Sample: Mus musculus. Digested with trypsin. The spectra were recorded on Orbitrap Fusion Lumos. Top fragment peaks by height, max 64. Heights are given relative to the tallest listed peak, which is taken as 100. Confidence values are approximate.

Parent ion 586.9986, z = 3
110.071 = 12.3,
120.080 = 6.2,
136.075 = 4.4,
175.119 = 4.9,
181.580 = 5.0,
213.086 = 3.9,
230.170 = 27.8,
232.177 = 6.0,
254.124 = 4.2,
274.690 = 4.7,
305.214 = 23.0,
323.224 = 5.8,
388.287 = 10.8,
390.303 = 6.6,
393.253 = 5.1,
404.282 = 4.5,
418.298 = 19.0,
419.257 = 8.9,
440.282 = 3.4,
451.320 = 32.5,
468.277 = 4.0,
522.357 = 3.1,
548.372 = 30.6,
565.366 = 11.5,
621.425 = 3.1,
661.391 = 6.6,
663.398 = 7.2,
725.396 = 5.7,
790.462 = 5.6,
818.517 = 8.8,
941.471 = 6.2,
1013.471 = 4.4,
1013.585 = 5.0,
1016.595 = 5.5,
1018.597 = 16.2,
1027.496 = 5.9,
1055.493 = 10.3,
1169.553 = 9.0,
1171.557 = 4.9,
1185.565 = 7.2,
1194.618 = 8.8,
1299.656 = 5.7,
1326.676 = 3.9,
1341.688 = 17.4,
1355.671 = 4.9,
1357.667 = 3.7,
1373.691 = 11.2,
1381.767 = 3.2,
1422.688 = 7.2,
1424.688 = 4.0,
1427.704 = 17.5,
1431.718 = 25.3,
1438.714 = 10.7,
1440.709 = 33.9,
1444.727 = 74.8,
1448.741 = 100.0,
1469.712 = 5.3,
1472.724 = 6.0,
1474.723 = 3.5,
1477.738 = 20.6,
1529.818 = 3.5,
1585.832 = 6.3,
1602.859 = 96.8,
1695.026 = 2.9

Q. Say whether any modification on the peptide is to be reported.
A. Yes, the peptide is modified: a TMTpro tag on the N-terminus, carbamidomethylation on C3 and a TMTpro tag on K9.

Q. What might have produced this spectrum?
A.
* [+304.2071]-LFC[+57.0215]SENRPK[+304.2071] | 99%

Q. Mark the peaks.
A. y1 at 451.320, y2 at 548.372, y2++ at 274.690, y4 at 818.517, y7 at 1194.618, y8 at 1341.688, b1 at 418.298, b2 at 565.366, b3 at 725.396, b5 at 941.471, a1 at 390.303, imm F at 120.080, cleaved tag at 305.214

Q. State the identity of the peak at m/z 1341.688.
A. The peak at m/z 1341.688 is the ion y8, which here means the last 8 residues (FCSENRPK), charge 1+.

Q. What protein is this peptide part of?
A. High mobility group protein B2 (Hmgb2, P30681), residues 104 to 112.

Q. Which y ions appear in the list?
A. y1, y2, y4, y7 and y8.

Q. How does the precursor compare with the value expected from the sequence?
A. The m/z calculates to 586.9987, so the error is -0.2 ppm.